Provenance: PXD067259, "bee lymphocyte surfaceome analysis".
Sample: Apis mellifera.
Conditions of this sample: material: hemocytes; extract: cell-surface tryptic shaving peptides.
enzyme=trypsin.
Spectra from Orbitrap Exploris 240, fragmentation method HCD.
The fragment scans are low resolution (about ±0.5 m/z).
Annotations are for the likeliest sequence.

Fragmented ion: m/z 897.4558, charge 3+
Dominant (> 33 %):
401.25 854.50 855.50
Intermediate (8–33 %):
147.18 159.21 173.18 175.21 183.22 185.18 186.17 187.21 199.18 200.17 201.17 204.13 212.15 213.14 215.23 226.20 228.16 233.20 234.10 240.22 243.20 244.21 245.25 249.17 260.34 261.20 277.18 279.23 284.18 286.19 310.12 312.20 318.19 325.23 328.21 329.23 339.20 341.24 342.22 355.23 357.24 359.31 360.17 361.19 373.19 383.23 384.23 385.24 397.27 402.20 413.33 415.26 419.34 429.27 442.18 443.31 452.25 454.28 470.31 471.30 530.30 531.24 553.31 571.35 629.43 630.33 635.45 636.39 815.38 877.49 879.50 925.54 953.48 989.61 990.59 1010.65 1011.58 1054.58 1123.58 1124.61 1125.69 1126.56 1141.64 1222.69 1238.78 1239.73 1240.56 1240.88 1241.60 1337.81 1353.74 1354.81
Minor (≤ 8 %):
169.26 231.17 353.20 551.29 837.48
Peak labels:
| m/z | ion |
|---|---|
| 175.21 | y1 |
| 401.25 | y3 |
| 530.30 | y4 |
| 629.43 | y5 |
| 854.50 | y7 |
| 1010.65 | y9 |
| 1125.69 | y10 |
| 1238.78 | y11 |
| 1337.81 | y12 |
| 240.22 | b2 |
| 169.26 | b3²⁺ |
| 553.31 | b5 |
| 277.18 | b5²⁺ |
| 925.54 | b9 |
| 1054.58 | b10 |
| 1141.64 | b11 |
| 571.35 | b11²⁺ |
| 1240.56 | b12 |
| 1353.74 | b13 |
| 286.19 | y2-H2O |
| 384.23 | y3-NH3 |
| 837.48 | y7-NH3 |
| 636.39 | b6-H2O |
| 1123.58 | b11-H2O |
| 402.20 | y3 iso1 |
| 630.33 | y5 iso1 |
| 855.50 | y7 iso1 |
| 1011.58 | y9 iso1 |
| 1124.61 | b11-H2O iso1 |
| 1126.56 | y10 iso1 |
| 1239.73 | y11 iso1 |
| 1354.81 | b13 iso1 |
Peptide call: [Gln->pyro-Glu]-QKPSETDGVESVIVIDGVPQVEPER (high)
Modifications: cyclisation to pyroglutamate on the N-terminus | Elemental formula: C116H188N30O43 | Intensity explained: 42% | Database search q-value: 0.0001 | From protein: Eukaryotic translation initiation factor 3 subunit B (410100, A0A7M7R612) | Order not shown by the fragments: Q1-K2, S4-E5, T6-V9, G17-V18, P19-Q20, P23-E24